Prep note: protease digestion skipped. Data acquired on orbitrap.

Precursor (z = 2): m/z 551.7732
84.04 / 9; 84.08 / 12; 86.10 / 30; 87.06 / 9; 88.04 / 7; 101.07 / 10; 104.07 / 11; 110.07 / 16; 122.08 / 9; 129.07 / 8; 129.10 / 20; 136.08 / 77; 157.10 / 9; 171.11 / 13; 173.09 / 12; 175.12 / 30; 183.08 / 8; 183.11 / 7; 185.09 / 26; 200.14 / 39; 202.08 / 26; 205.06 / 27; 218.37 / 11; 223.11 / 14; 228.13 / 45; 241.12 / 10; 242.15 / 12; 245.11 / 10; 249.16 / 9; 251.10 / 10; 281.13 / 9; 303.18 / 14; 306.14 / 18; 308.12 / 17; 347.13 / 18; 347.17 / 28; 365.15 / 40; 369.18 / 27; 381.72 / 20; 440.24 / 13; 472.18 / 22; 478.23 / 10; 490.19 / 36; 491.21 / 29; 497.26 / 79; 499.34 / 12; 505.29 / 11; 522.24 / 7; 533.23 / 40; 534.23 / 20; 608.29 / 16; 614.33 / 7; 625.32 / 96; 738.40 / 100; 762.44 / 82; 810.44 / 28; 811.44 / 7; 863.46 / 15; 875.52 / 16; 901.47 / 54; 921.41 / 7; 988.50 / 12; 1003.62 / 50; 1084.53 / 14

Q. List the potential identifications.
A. NSYLQGHQR [almost certain, 99%]

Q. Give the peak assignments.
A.
* 175.12 = y1
* 303.18 = y2
* 440.24 = y3
* 497.26 = y4
* 625.32 = y5
* 738.40 = y6
* 901.47 = y7
* 988.50 = y8
* 202.08 = b2
* 365.15 = b3
* 478.23 = b4
* 608.29 = y5-NH3
* 347.13 = b3-H2O
* 87.06 = a1
* 223.11 = int. SY-CO
* 242.15 = int. LQ
* 251.10 = int. SY
* 84.04 = imm Q-NH3
* 86.10 = imm L/I
* 101.07 = imm Q
* 110.07 = imm H
* 136.08 = imm Y

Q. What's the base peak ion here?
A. The m/z 738.40 peak is y6, meaning the last 6 residues (LQGHQR), charge 1+.